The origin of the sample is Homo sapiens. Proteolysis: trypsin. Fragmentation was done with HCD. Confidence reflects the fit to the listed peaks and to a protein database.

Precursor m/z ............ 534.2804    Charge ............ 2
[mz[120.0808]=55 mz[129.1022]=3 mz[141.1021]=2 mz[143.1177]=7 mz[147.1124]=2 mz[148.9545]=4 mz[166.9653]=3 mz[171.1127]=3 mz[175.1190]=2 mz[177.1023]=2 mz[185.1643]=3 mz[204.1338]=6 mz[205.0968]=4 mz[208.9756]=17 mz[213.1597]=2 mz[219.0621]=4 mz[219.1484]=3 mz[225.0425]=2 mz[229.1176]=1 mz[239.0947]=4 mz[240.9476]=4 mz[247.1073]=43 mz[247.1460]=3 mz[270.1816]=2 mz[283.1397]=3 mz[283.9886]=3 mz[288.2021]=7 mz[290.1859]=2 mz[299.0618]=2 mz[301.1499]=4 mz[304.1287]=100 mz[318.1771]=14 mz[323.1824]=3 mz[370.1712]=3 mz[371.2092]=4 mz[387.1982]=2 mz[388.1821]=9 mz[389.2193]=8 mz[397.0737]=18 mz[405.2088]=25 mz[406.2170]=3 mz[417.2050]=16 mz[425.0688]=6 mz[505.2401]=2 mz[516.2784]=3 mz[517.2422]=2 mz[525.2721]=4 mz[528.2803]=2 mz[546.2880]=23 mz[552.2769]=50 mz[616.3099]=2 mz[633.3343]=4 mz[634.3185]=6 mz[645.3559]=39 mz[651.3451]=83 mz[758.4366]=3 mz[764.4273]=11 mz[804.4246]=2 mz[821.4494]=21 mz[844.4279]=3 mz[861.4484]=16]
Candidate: [+42.0106]-GFGIVFSNGK (confident)
Molecular formula: C50H74N12O14 | Error: +1.4 ppm | Backbone bonds with an ion: 8 of 9 | Observed mass: 1066.546 Da | Order not shown by the fragments: G1-F2
Labelled peaks:
[mz[120.0808]=55[F immonium] mz[129.1022]=3[y1-H2O] mz[141.1021]=2[none] mz[143.1177]=7[internal GI-CO] mz[147.1124]=2[y1] mz[148.9545]=4[none] mz[166.9653]=3[none] mz[171.1127]=3[internal GI] mz[175.1190]=2[none] mz[177.1023]=2[internal FG-CO] mz[185.1643]=3[internal IV-CO] mz[204.1338]=6[y2] mz[205.0968]=4[internal FG] mz[208.9756]=17[none] mz[213.1597]=2[internal IV] mz[219.0621]=4[none] mz[219.1484]=3[internal VF-CO] mz[225.0425]=2[none] mz[229.1176]=1[none] mz[239.0947]=4[none] mz[240.9476]=4[none] mz[247.1073]=43[b2] mz[247.1460]=3[internal VF] mz[270.1816]=2[internal GIV] mz[283.1397]=3[none] mz[283.9886]=3[none] mz[288.2021]=7[none] mz[290.1859]=2[none] mz[299.0618]=2[none] mz[301.1499]=4[y3-NH3] mz[304.1287]=100[b3] mz[318.1771]=14[y3] mz[323.1824]=3[none] mz[370.1712]=3[none] mz[371.2092]=4[none] mz[387.1982]=2[y4-H2O] mz[388.1821]=9[y4-NH3] mz[389.2193]=8[none] mz[397.0737]=18[none] mz[405.2088]=25[y4] mz[406.2170]=3[none] mz[417.2050]=16[none] mz[425.0688]=6[none] mz[505.2401]=2[none] mz[516.2784]=3[b5] mz[517.2422]=2[none] mz[525.2721]=4[parent-H2O 2+] mz[528.2803]=2[none] mz[546.2880]=23[none] mz[552.2769]=50[y5] mz[616.3099]=2[none] mz[633.3343]=4[y6-H2O] mz[634.3185]=6[y6-NH3] mz[645.3559]=39[none] mz[651.3451]=83[y6] mz[758.4366]=3[none] mz[764.4273]=11[y7] mz[804.4246]=2[y8-NH3] mz[821.4494]=21[y8] mz[844.4279]=3[none] mz[861.4484]=16[none]]